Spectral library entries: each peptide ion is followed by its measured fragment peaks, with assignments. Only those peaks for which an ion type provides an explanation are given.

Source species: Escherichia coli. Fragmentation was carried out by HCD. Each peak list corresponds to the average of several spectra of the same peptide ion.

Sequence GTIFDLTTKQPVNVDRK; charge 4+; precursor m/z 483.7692
147.113	31	y1
159.078	29	b2
244.167	20	a3
254.150	24	b3-H2O
303.214	26	y2
418.245	30	y3
592.846	18	y10^2+
631.354	68	y5
643.368	42	y11^2+
699.914	22	y12^2+
757.423	28	y13^2+
827.475	100	y7
955.535	28	y8
Confidence in the match: 0.99